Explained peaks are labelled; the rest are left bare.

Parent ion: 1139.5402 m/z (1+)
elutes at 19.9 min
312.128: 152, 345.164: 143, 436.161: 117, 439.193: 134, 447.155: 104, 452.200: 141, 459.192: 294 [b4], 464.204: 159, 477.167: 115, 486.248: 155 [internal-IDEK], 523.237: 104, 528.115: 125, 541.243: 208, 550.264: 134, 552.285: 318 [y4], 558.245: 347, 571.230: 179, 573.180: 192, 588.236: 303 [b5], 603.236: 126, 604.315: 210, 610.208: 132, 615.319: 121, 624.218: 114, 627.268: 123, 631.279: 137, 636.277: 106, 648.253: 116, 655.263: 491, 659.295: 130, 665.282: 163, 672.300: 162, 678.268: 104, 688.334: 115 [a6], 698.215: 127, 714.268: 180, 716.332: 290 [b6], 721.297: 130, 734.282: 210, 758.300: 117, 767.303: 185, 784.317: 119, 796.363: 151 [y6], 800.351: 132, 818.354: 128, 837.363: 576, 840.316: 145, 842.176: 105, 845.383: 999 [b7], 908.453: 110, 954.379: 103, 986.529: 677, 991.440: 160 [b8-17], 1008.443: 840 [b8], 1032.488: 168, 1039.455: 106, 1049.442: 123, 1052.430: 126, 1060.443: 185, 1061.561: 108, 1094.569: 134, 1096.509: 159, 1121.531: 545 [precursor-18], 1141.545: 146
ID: TEIDEKEYI
Confidence: 0.99
Chemical formula: C50H78N10O20
Monoisotopic mass: 1138.5394 Da
Explained intensity: 32%
Bonds covered: 6 of 8
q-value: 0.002
Source protein: Proteasome activator complex subunit 3 (PSME3, P61289)
Protein positions: 207-215
Species: Homo sapiens
Precursor neutral mass: 1138.533 Da
Order taken from the database: T1-I3

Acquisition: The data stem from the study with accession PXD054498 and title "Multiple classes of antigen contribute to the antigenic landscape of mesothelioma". The sample was taken from Homo sapiens. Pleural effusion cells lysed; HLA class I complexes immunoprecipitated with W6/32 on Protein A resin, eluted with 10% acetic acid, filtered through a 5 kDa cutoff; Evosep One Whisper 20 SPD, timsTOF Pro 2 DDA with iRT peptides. Conditions of this sample: material: pleural effusion cells; clinical group: epithelioid malignant pleural mesothelioma; extract: HLA class I peptides (W6/32 immunoprecipitation). The analysis was done without digesting the sample with a protease. Run on Bruker Daltonics timsTOF series.